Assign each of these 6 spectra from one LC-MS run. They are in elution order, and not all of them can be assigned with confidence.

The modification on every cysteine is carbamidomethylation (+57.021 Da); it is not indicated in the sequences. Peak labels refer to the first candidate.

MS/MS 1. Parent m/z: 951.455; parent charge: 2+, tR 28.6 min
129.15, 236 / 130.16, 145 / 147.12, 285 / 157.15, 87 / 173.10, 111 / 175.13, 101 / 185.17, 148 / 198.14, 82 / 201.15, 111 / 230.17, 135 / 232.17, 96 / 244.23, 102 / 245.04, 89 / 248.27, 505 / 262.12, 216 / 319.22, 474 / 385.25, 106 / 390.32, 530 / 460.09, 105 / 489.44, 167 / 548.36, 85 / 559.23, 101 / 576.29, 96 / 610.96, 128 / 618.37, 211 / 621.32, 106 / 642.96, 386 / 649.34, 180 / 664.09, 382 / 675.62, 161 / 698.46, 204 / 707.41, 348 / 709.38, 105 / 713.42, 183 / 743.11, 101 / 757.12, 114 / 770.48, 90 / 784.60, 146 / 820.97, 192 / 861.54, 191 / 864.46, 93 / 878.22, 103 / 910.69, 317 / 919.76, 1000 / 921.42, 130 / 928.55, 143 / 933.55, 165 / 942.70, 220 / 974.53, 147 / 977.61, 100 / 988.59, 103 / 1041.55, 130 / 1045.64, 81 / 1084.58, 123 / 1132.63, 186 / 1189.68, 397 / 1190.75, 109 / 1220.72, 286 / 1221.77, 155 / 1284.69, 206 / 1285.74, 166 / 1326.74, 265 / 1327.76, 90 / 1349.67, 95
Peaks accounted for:
| m/z | ion |
|---|---|
| 390.32 | y4 |
| 248.27 | y2 |
| 319.22 | y3 |
| 1189.68 | y13 |
| 642.96 | b14^2 |
| 664.09 | y14^2 |
| 707.41 | b15^2 |
| 147.12 | y1 |
| 1326.74 | y14 |
| 129.15 | y1-H2O |
| 942.70 | precursor-H2O^2 |
| 262.12 | b2 |
| 618.37 | y6 |
| 1284.69 | b14 |
| 820.97 | y18^2 |
| 861.54 | y9 |
| 1132.63 | y12 |
| 713.42 | b7 |
| 489.44 | y5 |
| 1285.74 | b14 13C |
| 974.53 | y10 |
| 928.55 | b10 |
| 230.17 | y2-H2O |
| 1041.55 | b11 |
| 1190.75 | y13 13C |
| 878.22 | y19^2 |
| 244.23 | b2-H2O |
| 559.23 | b6-NH3 |
| 576.29 | b6 |
| 770.48 | b8 or y17^2 |
| 1327.76 | y14 13C |
| 548.36 | a6 |
| 1045.64 | y11 |
ID: M[Oxidation]NTGGVHGSALGADEVAATK
Probability: 0.99
Precursor neutral mass: 1900.895 Da

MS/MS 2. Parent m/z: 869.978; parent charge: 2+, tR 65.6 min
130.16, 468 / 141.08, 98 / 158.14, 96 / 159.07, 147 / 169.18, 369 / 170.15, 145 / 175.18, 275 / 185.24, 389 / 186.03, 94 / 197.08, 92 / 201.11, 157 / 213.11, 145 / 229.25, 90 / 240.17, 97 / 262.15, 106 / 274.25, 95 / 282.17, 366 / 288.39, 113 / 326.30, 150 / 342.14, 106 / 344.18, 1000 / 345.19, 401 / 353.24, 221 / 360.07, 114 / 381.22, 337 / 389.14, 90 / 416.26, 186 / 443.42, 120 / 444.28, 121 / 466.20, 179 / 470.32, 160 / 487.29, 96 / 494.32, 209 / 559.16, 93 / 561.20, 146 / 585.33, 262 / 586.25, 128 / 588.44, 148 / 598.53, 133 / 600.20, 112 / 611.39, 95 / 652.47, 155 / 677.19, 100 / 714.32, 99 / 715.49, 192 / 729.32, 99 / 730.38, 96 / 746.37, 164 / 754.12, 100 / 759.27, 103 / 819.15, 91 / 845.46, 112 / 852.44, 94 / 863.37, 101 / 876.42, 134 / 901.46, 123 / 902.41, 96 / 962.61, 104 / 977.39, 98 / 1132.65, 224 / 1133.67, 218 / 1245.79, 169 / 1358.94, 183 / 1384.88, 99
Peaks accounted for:
| m/z | ion |
|---|---|
| 130.16 | y1-NH3 |
| 169.18 | b2 |
| 282.17 | b3 |
| 381.22 | b4 |
| 1132.65 | y11 |
| 353.24 | a4 |
| 494.32 | b5 |
| 1358.94 | y13 |
| 1245.79 | y12 |
| 159.07 | W immonium |
| 876.42 | y8 |
| 845.46 | b9-H2O |
| 141.08 | a2 |
| 389.14 | y4 |
ID: PAIVLIGAQWGDEGKGK
Probability: 0.90
Precursor neutral mass: 1737.941 Da

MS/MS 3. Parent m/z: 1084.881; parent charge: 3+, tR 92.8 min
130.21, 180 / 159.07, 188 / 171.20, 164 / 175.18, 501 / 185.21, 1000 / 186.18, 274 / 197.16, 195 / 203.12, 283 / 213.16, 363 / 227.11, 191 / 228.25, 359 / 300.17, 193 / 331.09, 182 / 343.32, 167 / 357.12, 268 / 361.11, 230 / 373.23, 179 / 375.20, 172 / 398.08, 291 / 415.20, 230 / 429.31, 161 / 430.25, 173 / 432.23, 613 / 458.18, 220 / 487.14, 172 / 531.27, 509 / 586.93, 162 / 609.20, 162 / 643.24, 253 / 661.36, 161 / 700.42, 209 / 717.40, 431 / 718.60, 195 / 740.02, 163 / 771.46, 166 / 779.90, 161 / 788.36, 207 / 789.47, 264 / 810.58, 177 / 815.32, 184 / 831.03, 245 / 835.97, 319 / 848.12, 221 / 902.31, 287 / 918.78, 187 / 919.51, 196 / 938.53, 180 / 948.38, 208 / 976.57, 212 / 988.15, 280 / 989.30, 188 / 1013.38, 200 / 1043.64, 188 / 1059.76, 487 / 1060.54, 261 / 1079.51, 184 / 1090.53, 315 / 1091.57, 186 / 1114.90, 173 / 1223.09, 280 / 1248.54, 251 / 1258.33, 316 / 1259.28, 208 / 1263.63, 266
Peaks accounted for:
| m/z | ion |
|---|---|
| 175.18 | y1 |
| 1059.76 | y20^2 |
| 228.25 | b2 |
| 788.36 | b17^2 |
| 815.32 | y23^3 |
| 331.09 | y2 |
| 810.58 | b9 |
ID: LNVNGGAIAMGHPLGATGAMITGTMVDELERR
Probability: 0.60
Precursor neutral mass: 3251.621 Da

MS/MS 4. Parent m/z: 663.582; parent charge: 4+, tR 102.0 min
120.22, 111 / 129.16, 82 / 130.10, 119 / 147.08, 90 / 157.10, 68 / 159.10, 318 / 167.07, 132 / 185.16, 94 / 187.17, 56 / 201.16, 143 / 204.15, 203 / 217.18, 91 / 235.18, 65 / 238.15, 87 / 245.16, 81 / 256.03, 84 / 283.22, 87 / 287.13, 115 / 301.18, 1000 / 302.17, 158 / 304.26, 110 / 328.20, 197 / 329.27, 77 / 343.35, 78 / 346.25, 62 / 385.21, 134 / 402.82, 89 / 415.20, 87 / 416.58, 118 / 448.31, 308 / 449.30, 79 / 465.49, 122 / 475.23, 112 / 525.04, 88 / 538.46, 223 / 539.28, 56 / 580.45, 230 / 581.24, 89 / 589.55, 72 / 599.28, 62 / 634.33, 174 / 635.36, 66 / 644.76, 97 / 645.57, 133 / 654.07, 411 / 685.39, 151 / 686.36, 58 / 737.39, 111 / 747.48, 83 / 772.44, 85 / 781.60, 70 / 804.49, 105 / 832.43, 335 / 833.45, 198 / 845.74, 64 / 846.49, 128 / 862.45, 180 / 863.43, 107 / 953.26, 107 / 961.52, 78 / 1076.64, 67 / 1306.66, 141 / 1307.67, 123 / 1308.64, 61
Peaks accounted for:
| m/z | ion |
|---|---|
| 301.18 | y3 |
| 654.07 | b10^2 |
| 832.43 | b6 |
| 159.10 | W immonium |
| 448.31 | y4 |
| 204.15 | y2 |
| 833.45 | b6 13C |
| 862.45 | y7 |
| 634.33 | y5 |
| 685.39 | b5 |
| 201.16 | b3^2 |
| 1306.66 | b10 |
| 1307.67 | b10 13C |
| 465.49 | b7^2 |
| 130.10 | y1-NH3 |
| 287.13 | b2-NH3 |
| 304.26 | b2 |
| 863.43 | y7 13C |
| 953.26 | b16^2 |
| 804.49 | a6 |
| 147.08 | y1 |
| 283.22 | y3-H2O |
| 772.44 | b13-H2O^2 |
| 747.48 | y6 |
| 129.16 | y1-H2O |
| 449.30 | y4 13C |
| 961.52 | y8 |
| 343.35 | b5^2 |
| 589.55 | b9^2 |
| 781.60 | b13^2 |
| 1076.64 | b8 |
| 635.36 | y5 13C |
| 686.36 | b5 13C |
| 187.17 | y2-NH3 |
ID: FRPHFFPFTEPSAEVDIWFPGK
Probability: 0.99
Precursor neutral mass: 2650.299 Da

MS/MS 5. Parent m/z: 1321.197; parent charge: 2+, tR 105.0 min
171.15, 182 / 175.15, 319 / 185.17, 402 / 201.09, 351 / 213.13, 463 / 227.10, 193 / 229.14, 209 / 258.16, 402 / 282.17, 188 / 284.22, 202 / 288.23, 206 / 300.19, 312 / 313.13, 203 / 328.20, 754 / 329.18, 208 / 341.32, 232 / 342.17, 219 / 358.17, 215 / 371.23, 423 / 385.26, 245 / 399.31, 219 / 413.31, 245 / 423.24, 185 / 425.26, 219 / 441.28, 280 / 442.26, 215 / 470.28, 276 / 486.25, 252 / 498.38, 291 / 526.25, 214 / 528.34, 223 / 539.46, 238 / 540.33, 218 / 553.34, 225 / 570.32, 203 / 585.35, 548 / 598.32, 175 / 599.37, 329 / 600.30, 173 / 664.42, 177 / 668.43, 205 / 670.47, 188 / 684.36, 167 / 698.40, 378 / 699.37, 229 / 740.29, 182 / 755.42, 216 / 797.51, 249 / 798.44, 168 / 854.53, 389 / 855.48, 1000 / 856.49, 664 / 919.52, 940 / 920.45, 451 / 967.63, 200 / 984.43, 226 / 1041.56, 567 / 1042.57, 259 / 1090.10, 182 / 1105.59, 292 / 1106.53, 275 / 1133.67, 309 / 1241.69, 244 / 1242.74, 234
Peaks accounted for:
| m/z | ion |
|---|---|
| 919.52 | y8 |
| 328.20 | b3 |
| 213.13 | b2 |
| 920.45 | y8 13C |
| 185.17 | a2 |
| 854.53 | b9 |
| 698.40 | b7 |
| 599.37 | a6 |
| 175.15 | y1 |
| 300.19 | a3 |
| 1105.59 | y10 |
| 498.38 | b5 |
| 441.28 | b4 |
| 470.28 | a5 |
| 797.51 | b8 |
| 413.31 | a4 |
| 967.63 | b10 |
| 670.47 | a7 |
| 423.24 | y3 or b4-H2O |
| 664.42 | y5 |
ID: LVDIGEAVGIVAAQSIGEPGTQLTM[Oxidation]R
Probability: 0.99
Precursor neutral mass: 2640.379 Da

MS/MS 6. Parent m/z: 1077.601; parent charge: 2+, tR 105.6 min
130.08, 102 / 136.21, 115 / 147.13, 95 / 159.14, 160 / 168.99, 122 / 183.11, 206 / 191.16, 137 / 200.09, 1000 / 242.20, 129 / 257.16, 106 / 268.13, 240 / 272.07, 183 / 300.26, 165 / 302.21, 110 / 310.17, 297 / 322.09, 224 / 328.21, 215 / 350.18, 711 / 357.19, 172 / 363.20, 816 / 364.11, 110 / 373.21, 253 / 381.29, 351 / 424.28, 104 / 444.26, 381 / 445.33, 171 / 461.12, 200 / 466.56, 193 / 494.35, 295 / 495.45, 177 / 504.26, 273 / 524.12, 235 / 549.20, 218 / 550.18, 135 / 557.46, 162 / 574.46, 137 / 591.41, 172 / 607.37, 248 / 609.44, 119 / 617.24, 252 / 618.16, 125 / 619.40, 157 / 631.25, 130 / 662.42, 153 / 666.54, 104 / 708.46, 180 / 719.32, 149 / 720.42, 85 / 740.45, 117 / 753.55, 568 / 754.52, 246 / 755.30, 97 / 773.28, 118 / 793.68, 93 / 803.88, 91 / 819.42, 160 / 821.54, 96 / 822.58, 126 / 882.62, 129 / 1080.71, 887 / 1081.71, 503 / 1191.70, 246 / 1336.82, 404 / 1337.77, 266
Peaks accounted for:
| m/z | ion |
|---|---|
| 200.09 | b2 |
| 1080.71 | y10 |
| 363.20 | b3 |
| 753.55 | y7 |
| 1081.71 | y10 13C |
| 1336.82 | y13 |
| 444.26 | y4 |
| 1337.77 | y13 13C |
| 373.21 | y3 |
| 1191.70 | y11-NH3 |
| 754.52 | y7 13C |
| 549.20 | b4 |
| 183.11 | b2-NH3 |
| 557.46 | y5 |
| 159.14 | W immonium |
| 662.42 | b5 |
| 719.32 | b6 |
| 242.20 | y2-H2O |
| 882.62 | y8 |
| 136.21 | Y immonium |
| 364.11 | b3 13C |
| 130.08 | y1-NH3 |
| 147.13 | y1 |
| 720.42 | b6 13C |
ID: AQYWLGVGAQPTEPVLALLK
Probability: 0.99
Precursor neutral mass: 2153.187 Da

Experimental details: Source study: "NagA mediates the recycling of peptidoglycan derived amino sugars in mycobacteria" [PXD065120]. Organism of origin: Mycolicibacterium smegmatis. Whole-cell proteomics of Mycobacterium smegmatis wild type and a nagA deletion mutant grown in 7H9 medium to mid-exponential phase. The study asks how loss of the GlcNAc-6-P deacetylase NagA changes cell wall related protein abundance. Conditions of this sample: material: whole cells; medium: Middlebrook 7H9; time: mid-exponential phase (OD600 0.8); genotype: wild type. The peptides come from proteins digested with trypsin. Acquisition instrument: Orbitrap Fusion. Low-resolution MS/MS; allow 0.5 m/z on fragment masses.